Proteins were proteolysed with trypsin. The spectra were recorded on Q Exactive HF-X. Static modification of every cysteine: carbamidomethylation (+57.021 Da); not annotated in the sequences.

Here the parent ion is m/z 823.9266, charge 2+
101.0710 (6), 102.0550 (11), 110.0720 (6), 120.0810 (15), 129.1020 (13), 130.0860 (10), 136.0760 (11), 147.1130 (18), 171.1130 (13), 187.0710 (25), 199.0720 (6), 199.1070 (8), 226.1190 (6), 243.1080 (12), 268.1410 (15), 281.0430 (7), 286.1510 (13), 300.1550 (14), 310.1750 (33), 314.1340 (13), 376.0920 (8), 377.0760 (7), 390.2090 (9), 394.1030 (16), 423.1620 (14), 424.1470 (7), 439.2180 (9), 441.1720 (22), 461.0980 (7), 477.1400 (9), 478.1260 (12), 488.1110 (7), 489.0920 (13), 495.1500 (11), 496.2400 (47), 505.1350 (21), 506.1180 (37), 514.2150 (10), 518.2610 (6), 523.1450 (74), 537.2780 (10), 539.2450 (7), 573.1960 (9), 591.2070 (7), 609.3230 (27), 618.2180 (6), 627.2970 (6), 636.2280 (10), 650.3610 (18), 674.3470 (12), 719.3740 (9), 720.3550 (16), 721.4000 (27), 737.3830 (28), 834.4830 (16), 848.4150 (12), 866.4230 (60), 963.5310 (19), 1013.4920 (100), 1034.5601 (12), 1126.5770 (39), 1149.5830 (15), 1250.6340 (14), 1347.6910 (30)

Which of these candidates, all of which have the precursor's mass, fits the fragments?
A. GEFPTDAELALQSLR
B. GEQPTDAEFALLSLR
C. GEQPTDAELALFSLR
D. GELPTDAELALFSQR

Selected: D, GELPTDAELALFSQR. Matched b and y ions by option: 1 for A, 1 for B, 1 for C and 13 for D.

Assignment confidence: 99%
Peak annotations: 1347.69 [y12+], 721.40 [y6+], 187.07 [b2+], 963.53 [y8+], 650.36 [y5+], 834.48 [y7+], 120.08 [F immonium], 1149.58 [y10+], 300.16 [b3+], 1250.63 [y11+], 286.15 [y2-NH3+], 314.13 [int(PTD)], 1034.56 [y9+], 674.35 [y12++], 102.06 [E immonium], 537.28 [y4+], 514.22 [int(PTDAE)], 390.21 [y3+], 101.07 [Q immonium], 627.30 [int(PTDAEL)]